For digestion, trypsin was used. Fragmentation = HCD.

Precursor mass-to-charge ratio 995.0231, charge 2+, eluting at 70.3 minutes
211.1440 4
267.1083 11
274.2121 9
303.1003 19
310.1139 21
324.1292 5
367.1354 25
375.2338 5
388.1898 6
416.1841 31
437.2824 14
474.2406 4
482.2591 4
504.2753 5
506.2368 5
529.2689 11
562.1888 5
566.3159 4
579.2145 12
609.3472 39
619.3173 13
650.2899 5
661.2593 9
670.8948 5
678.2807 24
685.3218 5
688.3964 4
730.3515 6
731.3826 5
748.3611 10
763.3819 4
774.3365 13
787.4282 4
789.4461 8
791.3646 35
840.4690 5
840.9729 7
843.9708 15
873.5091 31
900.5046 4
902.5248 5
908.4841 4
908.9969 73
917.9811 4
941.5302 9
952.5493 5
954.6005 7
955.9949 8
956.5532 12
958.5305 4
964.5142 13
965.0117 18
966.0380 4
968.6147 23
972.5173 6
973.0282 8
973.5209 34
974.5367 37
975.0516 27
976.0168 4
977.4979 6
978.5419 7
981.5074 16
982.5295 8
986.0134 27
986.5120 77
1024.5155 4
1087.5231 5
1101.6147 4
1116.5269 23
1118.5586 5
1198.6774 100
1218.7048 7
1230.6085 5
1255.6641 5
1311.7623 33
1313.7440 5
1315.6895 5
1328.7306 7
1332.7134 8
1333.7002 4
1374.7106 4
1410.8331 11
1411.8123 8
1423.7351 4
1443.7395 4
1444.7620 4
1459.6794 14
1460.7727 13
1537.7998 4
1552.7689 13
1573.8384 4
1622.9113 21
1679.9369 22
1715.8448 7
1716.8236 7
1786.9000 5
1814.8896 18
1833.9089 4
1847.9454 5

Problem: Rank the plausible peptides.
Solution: [Carbamyl]-EHGPDVLPQALTALEVTR [almost certain, 99%]

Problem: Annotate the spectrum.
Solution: 375.2338: y3; 504.2753: y4; 688.3964: y6; 789.4461: y7; 902.5248: y8; 1101.6147: y10; 1198.6774: y11; 1311.7623: y12; 1410.8331: y13; 1622.9113: y15; 1679.9369: y16; 840.4690: y16^2; 908.9969: y17^2; 310.1139: b2; 367.1354: b3; 579.2145: b5; 678.2807: b6; 791.3646: b7; 1087.5231: b10; 650.2899: a6; 986.0134: prec-H2O^2; 986.5120: prec-NH3^2; 211.1440: internal LP; 840.9729: y16^2 isotope